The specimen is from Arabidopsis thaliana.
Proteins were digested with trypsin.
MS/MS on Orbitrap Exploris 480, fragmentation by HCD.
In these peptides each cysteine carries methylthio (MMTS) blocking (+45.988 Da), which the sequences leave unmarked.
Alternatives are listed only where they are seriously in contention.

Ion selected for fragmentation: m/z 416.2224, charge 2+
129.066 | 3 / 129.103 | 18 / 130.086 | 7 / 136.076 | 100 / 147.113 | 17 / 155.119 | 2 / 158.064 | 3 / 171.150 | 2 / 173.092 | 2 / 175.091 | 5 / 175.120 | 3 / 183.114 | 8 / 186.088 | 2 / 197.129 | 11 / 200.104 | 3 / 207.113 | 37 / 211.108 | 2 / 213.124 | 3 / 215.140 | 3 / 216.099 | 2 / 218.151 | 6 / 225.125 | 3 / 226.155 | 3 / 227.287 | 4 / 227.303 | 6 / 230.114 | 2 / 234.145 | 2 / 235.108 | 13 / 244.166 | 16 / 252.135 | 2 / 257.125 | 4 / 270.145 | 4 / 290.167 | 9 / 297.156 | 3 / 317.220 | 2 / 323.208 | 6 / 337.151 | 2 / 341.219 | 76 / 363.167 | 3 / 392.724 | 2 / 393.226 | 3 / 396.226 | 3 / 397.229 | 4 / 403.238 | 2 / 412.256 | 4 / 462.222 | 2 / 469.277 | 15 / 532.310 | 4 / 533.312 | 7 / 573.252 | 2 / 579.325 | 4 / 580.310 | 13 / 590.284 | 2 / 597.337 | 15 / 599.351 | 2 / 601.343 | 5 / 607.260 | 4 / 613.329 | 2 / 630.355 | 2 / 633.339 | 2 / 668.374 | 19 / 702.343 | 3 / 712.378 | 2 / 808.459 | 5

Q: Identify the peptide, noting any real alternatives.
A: {"YAQGAPPK": 0.99}

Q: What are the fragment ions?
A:
int GA	129.066
y1-H2O	129.103
y1-NH3	130.086
imm(Y)	136.076
y1	147.113
int QG	186.088
int AQ	200.104
a2	207.113
y2-H2O	226.155
b2	235.108
y2	244.166
int AQG	257.125
y3-H2O	323.208
y3	341.219
b3	363.167
y4	412.256
y5	469.277
y6-NH3	580.310
y6	597.337
y7	668.374

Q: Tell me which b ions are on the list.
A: b2 and b3.